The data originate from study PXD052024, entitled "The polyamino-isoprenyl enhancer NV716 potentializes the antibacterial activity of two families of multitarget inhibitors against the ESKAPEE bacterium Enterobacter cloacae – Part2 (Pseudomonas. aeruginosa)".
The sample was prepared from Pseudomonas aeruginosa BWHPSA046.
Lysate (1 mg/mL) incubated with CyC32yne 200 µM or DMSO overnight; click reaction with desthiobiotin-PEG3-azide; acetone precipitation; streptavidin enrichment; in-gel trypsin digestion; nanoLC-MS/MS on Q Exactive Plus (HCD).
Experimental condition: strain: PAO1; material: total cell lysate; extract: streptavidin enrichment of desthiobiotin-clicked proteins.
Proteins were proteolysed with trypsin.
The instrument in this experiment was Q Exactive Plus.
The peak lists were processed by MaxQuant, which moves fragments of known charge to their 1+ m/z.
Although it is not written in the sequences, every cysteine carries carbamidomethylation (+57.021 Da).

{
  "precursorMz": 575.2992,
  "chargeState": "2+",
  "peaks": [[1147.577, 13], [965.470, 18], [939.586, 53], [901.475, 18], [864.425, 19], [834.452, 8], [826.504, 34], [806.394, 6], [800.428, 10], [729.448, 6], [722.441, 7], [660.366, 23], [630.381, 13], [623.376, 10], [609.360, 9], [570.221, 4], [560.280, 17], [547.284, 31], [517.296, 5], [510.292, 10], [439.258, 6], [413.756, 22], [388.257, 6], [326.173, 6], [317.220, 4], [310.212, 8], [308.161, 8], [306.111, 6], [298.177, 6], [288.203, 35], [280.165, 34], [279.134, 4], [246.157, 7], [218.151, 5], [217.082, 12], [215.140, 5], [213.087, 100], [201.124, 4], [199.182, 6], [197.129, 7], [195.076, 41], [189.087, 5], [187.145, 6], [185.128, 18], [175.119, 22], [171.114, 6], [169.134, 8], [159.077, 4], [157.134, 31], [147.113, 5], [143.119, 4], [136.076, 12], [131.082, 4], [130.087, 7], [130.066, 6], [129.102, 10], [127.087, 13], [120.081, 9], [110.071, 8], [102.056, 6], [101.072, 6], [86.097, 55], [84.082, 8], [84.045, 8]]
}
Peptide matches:
- ALTGM[Oxidation]LGSDLR: 99%
Mods: oxidation on M5 | Calculated mass: 1148.5860 Da | Precursor mass error: -1.8 ppm | Share of listed intensity explained: 32% | Bond coverage: 6 of 10 | Protein: Translation initiation factor IF-2 (infB, Q9HV55) | Taxon: Pseudomonas aeruginosa | Measured neutral mass: 1148.584 Da
Matched peaks: y1 = 175.119; y2 = 288.203; y5 = 547.284; y6 = 660.366; y8 = 864.425; y9 = 965.470; b2 = 185.128; y8-CH4SO = 800.428; y9-CH4SO = 901.475; a2 = 157.134; int. TGM[Oxidation] = 306.111; imm. L/I = 86.097